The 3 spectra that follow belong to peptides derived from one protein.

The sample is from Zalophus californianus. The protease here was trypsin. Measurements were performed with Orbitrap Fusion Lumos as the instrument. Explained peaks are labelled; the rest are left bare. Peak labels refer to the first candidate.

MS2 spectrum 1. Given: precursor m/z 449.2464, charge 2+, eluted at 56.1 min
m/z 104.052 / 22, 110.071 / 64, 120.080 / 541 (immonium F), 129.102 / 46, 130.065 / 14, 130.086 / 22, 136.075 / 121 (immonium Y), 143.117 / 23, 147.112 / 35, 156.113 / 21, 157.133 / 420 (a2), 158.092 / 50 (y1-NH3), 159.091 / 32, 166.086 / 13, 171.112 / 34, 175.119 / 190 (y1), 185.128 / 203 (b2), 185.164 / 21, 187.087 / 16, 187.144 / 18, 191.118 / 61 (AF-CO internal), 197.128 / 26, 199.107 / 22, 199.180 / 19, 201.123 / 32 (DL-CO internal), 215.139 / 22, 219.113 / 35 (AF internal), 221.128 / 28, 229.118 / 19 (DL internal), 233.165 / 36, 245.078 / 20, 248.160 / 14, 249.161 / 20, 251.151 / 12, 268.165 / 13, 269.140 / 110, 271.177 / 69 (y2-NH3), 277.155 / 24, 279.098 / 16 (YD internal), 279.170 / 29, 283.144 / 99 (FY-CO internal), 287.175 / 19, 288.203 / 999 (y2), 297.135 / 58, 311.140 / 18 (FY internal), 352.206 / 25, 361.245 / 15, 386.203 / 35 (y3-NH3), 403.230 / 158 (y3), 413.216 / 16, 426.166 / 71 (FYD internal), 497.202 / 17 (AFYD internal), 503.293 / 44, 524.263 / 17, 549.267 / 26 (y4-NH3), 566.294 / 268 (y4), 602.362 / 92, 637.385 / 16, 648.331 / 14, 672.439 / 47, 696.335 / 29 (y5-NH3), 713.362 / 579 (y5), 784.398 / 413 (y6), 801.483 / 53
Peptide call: LAFYDLR, probability 99%

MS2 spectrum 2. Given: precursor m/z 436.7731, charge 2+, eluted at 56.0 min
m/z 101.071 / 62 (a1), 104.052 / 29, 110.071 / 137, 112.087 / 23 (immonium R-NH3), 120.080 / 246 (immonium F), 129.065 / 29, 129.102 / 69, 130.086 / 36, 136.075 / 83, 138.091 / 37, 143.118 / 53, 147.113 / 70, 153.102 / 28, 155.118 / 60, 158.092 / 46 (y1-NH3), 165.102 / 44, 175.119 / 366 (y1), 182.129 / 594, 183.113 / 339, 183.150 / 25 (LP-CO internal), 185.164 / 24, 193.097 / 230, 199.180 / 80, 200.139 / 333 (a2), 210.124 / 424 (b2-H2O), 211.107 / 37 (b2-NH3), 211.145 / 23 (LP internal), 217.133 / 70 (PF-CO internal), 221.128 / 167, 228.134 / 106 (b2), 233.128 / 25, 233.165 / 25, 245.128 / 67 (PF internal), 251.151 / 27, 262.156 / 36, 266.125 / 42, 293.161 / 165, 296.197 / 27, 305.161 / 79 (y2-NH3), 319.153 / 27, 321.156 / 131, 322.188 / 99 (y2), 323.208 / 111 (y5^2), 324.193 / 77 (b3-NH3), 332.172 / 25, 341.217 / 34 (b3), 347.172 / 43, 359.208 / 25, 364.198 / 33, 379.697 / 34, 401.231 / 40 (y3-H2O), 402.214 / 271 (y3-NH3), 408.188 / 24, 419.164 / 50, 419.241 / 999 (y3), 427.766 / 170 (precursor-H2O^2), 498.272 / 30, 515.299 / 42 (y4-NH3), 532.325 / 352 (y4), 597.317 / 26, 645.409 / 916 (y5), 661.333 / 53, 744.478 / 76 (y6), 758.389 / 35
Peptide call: QVLLPFR, probability 99%

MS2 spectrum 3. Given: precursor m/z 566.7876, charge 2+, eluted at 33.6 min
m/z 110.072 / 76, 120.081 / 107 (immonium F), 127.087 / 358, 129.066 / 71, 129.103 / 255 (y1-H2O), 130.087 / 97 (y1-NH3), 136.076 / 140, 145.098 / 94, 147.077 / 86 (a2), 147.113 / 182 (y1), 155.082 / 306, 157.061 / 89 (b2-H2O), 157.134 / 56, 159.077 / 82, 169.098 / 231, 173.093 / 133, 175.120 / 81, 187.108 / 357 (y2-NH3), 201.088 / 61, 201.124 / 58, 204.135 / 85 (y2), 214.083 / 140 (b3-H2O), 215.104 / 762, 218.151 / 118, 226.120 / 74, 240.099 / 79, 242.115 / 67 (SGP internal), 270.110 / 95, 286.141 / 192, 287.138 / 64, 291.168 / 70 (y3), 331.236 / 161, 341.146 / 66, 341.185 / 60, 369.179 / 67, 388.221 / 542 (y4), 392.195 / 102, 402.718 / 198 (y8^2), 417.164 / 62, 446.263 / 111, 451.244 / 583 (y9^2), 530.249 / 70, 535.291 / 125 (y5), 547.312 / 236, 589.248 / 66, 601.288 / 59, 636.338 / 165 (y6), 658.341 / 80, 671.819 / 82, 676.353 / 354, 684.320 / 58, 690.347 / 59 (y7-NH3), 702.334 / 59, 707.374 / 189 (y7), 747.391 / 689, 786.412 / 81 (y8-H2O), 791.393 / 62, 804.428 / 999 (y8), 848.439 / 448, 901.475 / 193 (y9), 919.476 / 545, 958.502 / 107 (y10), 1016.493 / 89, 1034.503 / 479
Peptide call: SSGPPATFPSGK, probability 99%
Probably co-isolated: VDATAETDLAK (2+, m/z 567.29): b2 215.104, y2 218.151, b3 286.141, y3 331.236, y4 446.263, y5 547.312, y6 676.353, y7 747.391, y8 848.439, y9 919.476, y10 1034.503

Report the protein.
2-oxoglutarate dehydrogenase-like, mitochondrial (OGDHL, A0A6J2DDT3).

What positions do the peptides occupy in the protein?
SSGPPATFPSGK (103-114), LAFYDLR (225-231), QVLLPFR (897-903).

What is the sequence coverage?
Of the 1076 residues in the protein, the peptides cover 26, or 2%.